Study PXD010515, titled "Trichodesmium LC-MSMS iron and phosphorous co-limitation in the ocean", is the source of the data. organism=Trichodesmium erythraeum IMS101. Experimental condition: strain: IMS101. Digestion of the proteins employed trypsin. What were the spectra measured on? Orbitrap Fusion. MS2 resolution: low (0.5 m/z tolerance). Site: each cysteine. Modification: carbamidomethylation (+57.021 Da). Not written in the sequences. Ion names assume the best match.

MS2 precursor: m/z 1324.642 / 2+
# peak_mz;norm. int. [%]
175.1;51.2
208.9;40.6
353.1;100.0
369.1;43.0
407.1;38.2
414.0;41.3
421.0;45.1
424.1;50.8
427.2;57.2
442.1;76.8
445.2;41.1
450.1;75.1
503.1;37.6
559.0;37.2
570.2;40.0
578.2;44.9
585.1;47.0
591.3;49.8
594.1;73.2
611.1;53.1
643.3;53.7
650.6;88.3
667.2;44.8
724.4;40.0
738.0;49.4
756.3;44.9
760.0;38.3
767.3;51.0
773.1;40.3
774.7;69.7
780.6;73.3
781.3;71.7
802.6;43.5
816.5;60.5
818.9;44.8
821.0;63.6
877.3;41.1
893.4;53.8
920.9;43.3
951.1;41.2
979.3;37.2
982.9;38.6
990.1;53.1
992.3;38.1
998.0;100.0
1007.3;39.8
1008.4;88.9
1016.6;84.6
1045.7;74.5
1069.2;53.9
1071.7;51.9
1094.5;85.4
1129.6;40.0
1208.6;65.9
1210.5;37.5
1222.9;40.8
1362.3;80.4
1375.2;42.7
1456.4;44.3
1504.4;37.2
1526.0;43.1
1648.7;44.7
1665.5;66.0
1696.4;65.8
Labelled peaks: y1 +R (175.1), y4 +GVN (445.2), y8 (893.4), y9 +N (1007.3), y10 +S (1094.5), y18^2+ (982.9), y4-18 (427.2), b3-17 (353.1)
Sequence: QLQANEYSTGTFTISNLGMFGVNR (prob. 90%)
PTMs: none
Calculated monoisotopic mass: 2647.2701 Da
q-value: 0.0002
From protein: Dihydrolipoamide acetyltransferase component of pyruvate dehydrogenase complex (Tery_1831, Q114I7)
Protein positions: 336-359
Protein's organism: Trichodesmium erythraeum
Precursor neutral mass: 2647.269 Da
Stretches of unproven order: Q1-E6, Y7-I14, L17-F20, G21-N23